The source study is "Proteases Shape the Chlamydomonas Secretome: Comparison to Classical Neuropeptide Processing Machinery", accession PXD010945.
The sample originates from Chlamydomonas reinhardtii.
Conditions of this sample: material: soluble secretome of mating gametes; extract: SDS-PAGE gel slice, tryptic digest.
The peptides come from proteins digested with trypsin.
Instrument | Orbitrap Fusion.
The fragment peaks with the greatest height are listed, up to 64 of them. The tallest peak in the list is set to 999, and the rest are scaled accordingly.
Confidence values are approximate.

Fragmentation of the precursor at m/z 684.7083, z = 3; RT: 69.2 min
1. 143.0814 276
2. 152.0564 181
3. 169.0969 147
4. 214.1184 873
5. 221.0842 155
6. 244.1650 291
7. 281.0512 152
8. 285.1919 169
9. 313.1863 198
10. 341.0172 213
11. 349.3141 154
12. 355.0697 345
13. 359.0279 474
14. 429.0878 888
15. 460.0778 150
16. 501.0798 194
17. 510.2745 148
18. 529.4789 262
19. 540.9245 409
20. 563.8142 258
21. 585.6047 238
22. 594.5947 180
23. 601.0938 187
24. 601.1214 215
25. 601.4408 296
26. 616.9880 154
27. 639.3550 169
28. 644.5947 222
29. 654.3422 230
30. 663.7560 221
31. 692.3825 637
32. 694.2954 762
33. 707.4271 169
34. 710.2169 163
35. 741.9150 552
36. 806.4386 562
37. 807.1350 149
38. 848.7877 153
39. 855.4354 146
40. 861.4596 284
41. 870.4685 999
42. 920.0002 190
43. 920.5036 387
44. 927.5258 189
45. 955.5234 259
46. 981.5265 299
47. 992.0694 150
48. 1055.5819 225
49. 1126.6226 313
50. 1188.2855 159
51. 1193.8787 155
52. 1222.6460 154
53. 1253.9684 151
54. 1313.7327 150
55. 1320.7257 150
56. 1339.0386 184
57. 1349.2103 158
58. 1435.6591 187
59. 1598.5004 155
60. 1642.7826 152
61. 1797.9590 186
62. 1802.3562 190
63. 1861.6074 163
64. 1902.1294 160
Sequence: AAAVQEVGTVAGASTRPELPK (prob. 0.99)
Modified residues: none; Formula: C88H150N26O30; Theoretical neutral mass: 2051.1011 Da; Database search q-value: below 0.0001; Source protein: valine--tRNA ligase (CHLRE_07g350500v5, A0A2K3DL88); Position in protein: 34-54; Measured neutral mass: 2051.103 Da
Fragment annotation: 143.0814 = b2; 214.1184 = b3; 244.1650 = y2; 285.1919 = a4; 313.1863 = b4; 563.8142 = y11^2+; 692.3825 = y14^2+; 741.9150 = y15^2+; 806.4386 = y16^2+; 861.4596 = y17-18^2+; 870.4685 = y17^2+; 920.0002 = y18^2+; 920.5036 = y18^2+ isotope; 927.5258 = y8; 955.5234 = y19^2+; 981.5265 = y9-17; 1055.5819 = y10; 1126.6226 = y11